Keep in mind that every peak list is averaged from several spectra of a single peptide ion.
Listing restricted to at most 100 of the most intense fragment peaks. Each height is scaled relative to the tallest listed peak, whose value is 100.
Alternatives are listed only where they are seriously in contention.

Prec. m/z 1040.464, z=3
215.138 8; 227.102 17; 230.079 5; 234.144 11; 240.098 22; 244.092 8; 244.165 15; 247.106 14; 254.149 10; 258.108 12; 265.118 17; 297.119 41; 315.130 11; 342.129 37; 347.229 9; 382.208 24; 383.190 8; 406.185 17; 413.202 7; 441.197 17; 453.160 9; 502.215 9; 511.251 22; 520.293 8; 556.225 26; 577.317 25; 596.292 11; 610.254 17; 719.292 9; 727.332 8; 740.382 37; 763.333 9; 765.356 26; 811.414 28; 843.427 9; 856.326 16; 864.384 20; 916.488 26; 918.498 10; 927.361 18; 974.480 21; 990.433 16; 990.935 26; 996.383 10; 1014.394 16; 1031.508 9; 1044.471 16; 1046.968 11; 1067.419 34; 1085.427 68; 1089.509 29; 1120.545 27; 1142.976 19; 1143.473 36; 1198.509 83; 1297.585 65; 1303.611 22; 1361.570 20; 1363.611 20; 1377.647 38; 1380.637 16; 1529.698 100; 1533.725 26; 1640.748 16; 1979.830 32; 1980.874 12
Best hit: GVDNSHMDASALYTQPEDVDYAYTELSK (99%)
Chemical formula: C134H199N33O51S
Bonds covered: 16 of 27
Stretches of unproven order: G1-H6, M7-D8, T14-Q15, P16-E17, D18-V19, T24-E25, S27-K28
Assignments: 1529.70 y13; 1198.51 b12; 1085.43 b11; 297.12 b6-NH3 2+; 740.38 y6; 342.13 int PED; 1067.42 b11-H2O; 1089.51 y9; 811.41 y7; 556.23 int PEDVD; 765.36 y13 2+; 577.32 y5; 1303.61 y11; 974.48 y8; 1361.57 b13; 927.36 b9; 441.20 int PEDV; 265.12 int YT; 610.25 b6; 227.10 int PE; 1014.39 b10; 856.33 b8; 1640.75 y14-NH3; 247.11 int YT-H2O; 234.14 y2; 996.38 b10-H2O; 347.23 y3; 719.29 int PEDVDY; 230.08 int DN

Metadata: Sample organism: Escherichia coli. Method used for fragmentation: HCD.